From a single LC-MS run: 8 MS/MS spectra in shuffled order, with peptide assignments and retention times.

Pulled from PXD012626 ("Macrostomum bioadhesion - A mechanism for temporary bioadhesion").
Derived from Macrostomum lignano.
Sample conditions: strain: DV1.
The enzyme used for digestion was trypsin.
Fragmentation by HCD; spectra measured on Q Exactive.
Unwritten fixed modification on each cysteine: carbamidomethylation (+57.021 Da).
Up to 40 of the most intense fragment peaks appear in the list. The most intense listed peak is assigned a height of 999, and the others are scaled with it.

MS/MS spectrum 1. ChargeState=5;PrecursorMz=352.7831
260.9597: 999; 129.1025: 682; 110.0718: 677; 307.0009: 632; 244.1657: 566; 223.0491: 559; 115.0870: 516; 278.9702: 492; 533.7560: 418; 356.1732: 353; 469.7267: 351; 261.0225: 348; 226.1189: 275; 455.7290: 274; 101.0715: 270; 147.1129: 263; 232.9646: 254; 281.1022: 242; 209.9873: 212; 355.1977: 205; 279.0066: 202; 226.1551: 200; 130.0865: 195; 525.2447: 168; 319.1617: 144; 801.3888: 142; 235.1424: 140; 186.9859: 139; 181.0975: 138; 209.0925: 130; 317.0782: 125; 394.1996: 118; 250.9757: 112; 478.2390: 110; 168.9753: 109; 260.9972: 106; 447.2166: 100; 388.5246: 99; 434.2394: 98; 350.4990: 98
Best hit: QRHQNHHQPQPQPK (99%)
Interpreted peaks: {"y1": 147.1129, "y2": 244.1657, "y4^2": 235.1424, "b6": 801.3888, "b7^2": 469.7267, "b8^2": 533.7560, "b8^3": 356.1732, "b9^3": 388.5246, "y1-18": 129.1025, "y1-17": 130.0865, "y2-18": 226.1551, "y3-17": 355.1977, "b8-17^2": 525.2447, "a1": 101.0715, "imm. H": 110.0718}
tR = 12.3 min

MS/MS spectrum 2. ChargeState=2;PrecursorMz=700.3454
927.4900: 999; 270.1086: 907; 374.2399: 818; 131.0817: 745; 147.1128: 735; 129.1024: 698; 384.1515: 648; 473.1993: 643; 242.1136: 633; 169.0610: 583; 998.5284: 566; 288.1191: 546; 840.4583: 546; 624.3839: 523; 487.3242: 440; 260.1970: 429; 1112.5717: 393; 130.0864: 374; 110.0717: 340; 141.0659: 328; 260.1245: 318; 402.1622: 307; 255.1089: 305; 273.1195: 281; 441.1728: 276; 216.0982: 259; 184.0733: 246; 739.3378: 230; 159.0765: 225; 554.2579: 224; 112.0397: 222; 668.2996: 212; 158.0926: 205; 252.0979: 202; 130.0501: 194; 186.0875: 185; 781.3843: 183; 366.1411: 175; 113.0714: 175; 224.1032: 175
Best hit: (ac)-SGTNASSEHINLK (99%)
Interpreted peaks: {"y1": 147.1128, "y2": 260.1970, "y3": 374.2399, "y4": 487.3242, "y5": 624.3839, "y7": 840.4583, "y8": 927.4900, "y9": 998.5284, "y10": 1112.5717, "b1": 130.0501, "b3": 288.1191, "b4": 402.1622, "b5": 473.1993, "y1-18": 129.1024, "y1-17": 130.0864, "b2-18": 169.0610, "b3-18": 270.1086, "b4-18": 384.1515, "a2": 159.0765, "a3": 260.1245, "int(NA-28)": 158.0926, "int(NA)": 186.0875, "int(TN)": 216.0982, "int(GTN-18)": 255.1089, "int(GTN)": 273.1195, "int(SSEH)": 441.1728, "imm. H": 110.0717}
tR = 27.2 min

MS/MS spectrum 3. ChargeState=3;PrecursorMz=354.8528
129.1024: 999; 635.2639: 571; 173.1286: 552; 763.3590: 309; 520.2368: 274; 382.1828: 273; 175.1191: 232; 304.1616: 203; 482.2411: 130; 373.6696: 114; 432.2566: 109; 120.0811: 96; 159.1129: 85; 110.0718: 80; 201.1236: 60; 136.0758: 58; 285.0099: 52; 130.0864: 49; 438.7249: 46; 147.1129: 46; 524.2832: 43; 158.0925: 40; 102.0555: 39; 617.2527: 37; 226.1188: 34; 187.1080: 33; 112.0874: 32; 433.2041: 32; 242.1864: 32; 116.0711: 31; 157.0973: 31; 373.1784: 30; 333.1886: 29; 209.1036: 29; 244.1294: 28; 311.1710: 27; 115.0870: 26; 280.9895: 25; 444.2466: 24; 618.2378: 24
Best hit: VSLKDSEER (99%)
Interpreted peaks: {"y1": 175.1191, "y2": 304.1616, "y3": 433.2041, "y4": 520.2368, "y5": 635.2639, "y6": 763.3590, "y6^2": 382.1828, "y7^2": 438.7249, "y8^2": 482.2411, "b2": 187.1080, "y1-17": 158.0925, "y5-18": 617.2527, "y5-17": 618.2378, "y6-18^2": 373.1784, "y6-17^2": 373.6696, "a2": 159.1129, "int(SL-28)": 173.1286, "int(SL)": 201.1236, "int(LK)": 242.1864, "int(KD)": 244.1294, "int(SLKD)": 444.2466, "imm. E": 102.0555, "imm. R-17": 112.0874}
tR = 18.7 min

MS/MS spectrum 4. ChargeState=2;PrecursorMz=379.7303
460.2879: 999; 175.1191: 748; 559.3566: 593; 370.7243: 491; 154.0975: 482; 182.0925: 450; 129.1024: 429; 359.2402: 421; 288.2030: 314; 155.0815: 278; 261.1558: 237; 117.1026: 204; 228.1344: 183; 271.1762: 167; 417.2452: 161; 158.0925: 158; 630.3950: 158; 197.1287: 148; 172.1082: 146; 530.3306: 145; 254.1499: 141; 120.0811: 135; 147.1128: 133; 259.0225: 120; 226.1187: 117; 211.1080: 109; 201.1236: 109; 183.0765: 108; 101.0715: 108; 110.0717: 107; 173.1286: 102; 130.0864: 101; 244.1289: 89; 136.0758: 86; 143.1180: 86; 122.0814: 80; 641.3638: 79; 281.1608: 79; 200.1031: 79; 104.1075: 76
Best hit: QAVTALR (99%)
Interpreted peaks: {"y1": 175.1191, "y2": 288.2030, "y3": 359.2402, "y4": 460.2879, "y5": 559.3566, "y6": 630.3950, "b2": 200.1031, "y1-17": 158.0925, "b2-18": 182.0925, "b2-17": 183.0765, "b3-18": 281.1608, "a1": 101.0715, "a2": 172.1082, "a3": 271.1762, "prec-18^2": 370.7243, "int(VT-28)": 173.1286, "int(VT)": 201.1236}
tR = 22.5 min

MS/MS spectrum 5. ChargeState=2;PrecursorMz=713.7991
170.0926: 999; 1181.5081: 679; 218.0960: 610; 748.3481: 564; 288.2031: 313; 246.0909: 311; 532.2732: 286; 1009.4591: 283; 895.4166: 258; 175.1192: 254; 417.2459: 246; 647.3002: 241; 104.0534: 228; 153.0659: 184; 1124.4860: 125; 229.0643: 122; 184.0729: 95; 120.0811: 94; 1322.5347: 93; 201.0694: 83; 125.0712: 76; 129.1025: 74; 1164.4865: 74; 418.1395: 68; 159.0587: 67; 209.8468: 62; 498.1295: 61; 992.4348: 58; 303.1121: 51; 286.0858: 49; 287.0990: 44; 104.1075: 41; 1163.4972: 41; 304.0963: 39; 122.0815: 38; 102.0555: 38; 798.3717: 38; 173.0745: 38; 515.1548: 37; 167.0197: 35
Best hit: NMGDNFTDDEIR (99%)
Interpreted peaks: {"y1": 175.1192, "y2": 288.2031, "y3": 417.2459, "y4": 532.2732, "y5": 647.3002, "y6": 748.3481, "y7": 895.4166, "y8": 1009.4591, "y9": 1124.4860, "y10": 1181.5081, "b2": 246.0909, "b3": 303.1121, "b4": 418.1395, "y8-17": 992.4348, "y10-18": 1163.4972, "y10-17": 1164.4865, "b2-17": 229.0643, "b3-17": 286.0858, "b5-17": 515.1548, "a2": 218.0960, "int(GDN)": 287.0990, "int(MGD)": 304.0963, "imm. E": 102.0555, "imm. M": 104.0534, "imm. F": 120.0811}
tR = 35.9 min

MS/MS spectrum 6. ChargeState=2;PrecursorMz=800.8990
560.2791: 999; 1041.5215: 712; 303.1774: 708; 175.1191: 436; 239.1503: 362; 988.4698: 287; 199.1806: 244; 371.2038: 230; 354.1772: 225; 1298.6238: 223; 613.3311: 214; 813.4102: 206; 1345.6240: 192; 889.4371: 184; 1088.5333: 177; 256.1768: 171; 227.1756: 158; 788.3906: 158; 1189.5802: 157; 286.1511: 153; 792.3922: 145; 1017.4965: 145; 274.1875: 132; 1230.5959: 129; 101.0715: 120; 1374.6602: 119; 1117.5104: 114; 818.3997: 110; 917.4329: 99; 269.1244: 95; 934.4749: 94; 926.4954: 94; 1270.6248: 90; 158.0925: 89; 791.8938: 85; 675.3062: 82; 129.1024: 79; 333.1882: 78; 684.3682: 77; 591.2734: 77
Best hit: VRDLEAELDQEQR (99%)
Interpreted peaks: {"y1": 175.1191, "y2": 303.1774, "y4": 560.2791, "y5": 675.3062, "y6": 788.3906, "y7": 917.4329, "y8": 988.4698, "y9": 1117.5104, "y10": 1230.5959, "y11": 1345.6240, "b2": 256.1768, "b3": 371.2038, "b5": 613.3311, "b6": 684.3682, "b7": 813.4102, "b8": 926.4954, "b9": 1041.5215, "b11": 1298.6238, "y1-17": 158.0925, "y2-17": 286.1511, "b2-17": 239.1503, "b3-17": 354.1772, "a11": 1270.6248, "prec-18^2": 791.8938, "prec-17^2": 792.3922, "imm. Q": 101.0715}
Probably mixed in: ILGQTAQANLEETGR (2+), giving b2 227.1756, y3 333.1882, y5 591.2734, y7 818.3997, y8 889.4371, y9 1017.4965, y10 1088.5333, y11 1189.5802, y13 1374.6602
tR = 32.5 min

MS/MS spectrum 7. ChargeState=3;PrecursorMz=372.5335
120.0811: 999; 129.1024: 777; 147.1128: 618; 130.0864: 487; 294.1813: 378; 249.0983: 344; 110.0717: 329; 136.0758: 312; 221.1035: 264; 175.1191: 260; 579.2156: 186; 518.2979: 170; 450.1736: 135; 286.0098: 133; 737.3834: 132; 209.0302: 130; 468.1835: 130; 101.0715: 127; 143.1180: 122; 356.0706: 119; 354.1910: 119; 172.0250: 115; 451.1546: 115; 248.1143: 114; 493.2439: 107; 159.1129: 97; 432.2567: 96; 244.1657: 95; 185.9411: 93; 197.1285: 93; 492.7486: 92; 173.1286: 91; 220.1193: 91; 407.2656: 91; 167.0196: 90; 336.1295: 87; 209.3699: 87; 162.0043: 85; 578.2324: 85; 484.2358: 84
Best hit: LQHSDQLFK (99%)
Interpreted peaks: {"y1": 147.1128, "y2": 294.1813, "y3": 407.2656, "y6": 737.3834, "y1-18": 129.1024, "y1-17": 130.0864, "y4-17": 518.2979, "y8-18^2": 492.7486, "y8-17^2": 493.2439, "int(QHSD)": 468.1835, "imm. Q": 101.0715, "imm. H": 110.0717, "imm. F": 120.0811}
tR = 27.0 min

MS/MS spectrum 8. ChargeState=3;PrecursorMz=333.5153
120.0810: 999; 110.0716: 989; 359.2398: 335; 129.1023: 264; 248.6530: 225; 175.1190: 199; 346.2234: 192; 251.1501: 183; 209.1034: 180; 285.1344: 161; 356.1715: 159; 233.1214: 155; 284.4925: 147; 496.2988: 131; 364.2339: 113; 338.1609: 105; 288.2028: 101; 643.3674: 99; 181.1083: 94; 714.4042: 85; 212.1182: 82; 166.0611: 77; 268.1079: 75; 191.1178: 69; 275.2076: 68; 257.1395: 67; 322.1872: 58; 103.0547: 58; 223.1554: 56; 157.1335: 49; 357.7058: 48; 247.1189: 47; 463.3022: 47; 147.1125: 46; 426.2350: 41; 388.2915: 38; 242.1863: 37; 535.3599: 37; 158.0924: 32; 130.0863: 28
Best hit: FHAFHAIR (99%)
Interpreted peaks: {"y1": 175.1190, "y2": 288.2028, "y3": 359.2398, "y4": 496.2988, "y4^2": 248.6530, "y5": 643.3674, "y5^2": 322.1872, "y6": 714.4042, "y6^2": 357.7058, "y7^2": 426.2350, "y7^3": 284.4925, "b2": 285.1344, "b3": 356.1715, "y1-17": 158.0924, "b3-18": 338.1609, "a2": 257.1395, "int(HA-28)": 181.1083, "int(HA)": 209.1034, "imm. H": 110.0716, "imm. F": 120.0810}
tR = 66.3 min